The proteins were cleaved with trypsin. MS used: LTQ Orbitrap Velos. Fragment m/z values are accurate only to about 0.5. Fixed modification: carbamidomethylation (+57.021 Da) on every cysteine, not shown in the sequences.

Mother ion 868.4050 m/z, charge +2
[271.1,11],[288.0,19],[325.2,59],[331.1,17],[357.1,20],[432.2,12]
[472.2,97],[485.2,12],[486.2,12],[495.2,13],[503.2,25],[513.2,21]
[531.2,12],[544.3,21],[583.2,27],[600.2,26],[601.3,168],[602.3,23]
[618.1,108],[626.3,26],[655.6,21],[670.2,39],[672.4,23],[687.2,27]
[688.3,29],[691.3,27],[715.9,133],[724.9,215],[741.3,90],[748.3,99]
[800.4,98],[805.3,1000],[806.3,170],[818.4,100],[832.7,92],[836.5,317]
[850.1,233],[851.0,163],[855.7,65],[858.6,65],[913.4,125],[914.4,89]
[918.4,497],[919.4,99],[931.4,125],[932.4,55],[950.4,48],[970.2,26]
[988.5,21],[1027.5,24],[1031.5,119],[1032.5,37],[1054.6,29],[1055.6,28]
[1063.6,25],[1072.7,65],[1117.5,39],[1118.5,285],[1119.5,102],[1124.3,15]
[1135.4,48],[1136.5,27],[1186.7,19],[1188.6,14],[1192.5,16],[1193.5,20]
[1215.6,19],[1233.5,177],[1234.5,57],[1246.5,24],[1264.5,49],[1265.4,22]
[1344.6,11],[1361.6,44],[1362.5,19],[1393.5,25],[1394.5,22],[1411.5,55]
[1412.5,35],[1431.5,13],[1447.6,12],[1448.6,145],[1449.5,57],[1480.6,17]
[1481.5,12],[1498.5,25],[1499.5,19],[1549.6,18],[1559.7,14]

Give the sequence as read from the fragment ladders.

Precursor record: m/z 868.4050 | charge 2+ | neutral mass 1734.795 Da.

In the y series, reading runs from the C-terminus and begins at water plus a proton (19.018):
y ion 325.2: +306.2 = a stretch of undetermined residues
y ion 472.2: +147.0 = F
y ion 601.3: +129.1 = E
y ion 748.3: +147.0 = possibly F, or M(+15.99)
y ion 805.3: +57.0 = G
y ion 918.4: +113.1 = L/I
y ion 1031.5: +113.1 = L/I
y ion 1118.5: +87.0 = S
y ion 1233.5: +115.0 = D
y ion 1361.6: +128.1 = K/Q
y ion 1448.6: +87.0 = S
Between the last y ion and the whole peptide (MH+): 287.2 = a gap consistent with M + R, or T + W

For the b series, read from the N-terminus and start from a proton (1.007):
b2 288.0: +287.0 = a gap consistent with M + R, or T + W
b4 503.2: +215.2 = a gap consistent with K/Q + S, or N + T
b5 618.1: +114.9 = D
b7 818.4: +200.3 = a gap consistent with A + E, or L/I + S, or T + V
b8 931.4: +113.0 = L/I
b9 988.5: +57.1 = G
b10 1135.4: +146.9 = possibly F, or M(+15.99)
b11 1264.5: +129.1 = E
b12 1411.5: +147.0 = F
b13 1498.5: +87.0 = S
How far from the last b ion to MH+ minus water? 219.3 = a stretch of undetermined residues

Putting the steps together: <287.0>S(K/Q)DSLLG<146.9>EFS<219.3>. This is not a full sequence. L = Leu or Ile.

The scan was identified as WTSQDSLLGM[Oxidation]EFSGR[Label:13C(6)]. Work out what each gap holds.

287.0 Da is WT, whose residues add up to 287.127.
146.9 Da is M[Oxidation], whose residues add up to 147.035.
219.3 Da is GR[Label:13C(6)], whose residues add up to 219.143.
The whole peptide comes to 1734.798 Da, against 1734.795 measured.

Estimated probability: 99%
Annotation: b2 (288.0); y3 (325.2); b3-H2O (357.1); y4 (472.2); b4-H2O (485.2); b4 (503.2); y5-H2O (583.2); b5-H2O (600.2); y5 (601.3); y5 13C (602.3); b5 (618.1); b6-H2O (687.2); b6-NH3 (688.3); y13-H2O 2+ (715.9); y13 2+ (724.9); y6 (748.3); b7-H2O (800.4); y7 (805.3); y7 13C (806.3); b7 (818.4); b8-H2O (913.4); y8 (918.4); y8 13C (919.4); b8 (931.4); b8 13C (932.4); b9 (988.5); y9 (1031.5); y9 13C (1032.5); b10-H2O (1117.5); y10 (1118.5); y10 13C (1119.5); b10 (1135.4); b10 13C (1136.5); y11 (1233.5); y11 13C (1234.5); b11-H2O (1246.5); b11 (1264.5); b11 13C (1265.4); y12 (1361.6); y12 13C (1362.5); b12-H2O (1393.5); b12 (1411.5); b12 13C (1412.5); y13 (1448.6); y13 13C (1449.5); b13-H2O (1480.6); b13 (1498.5); b13 13C (1499.5)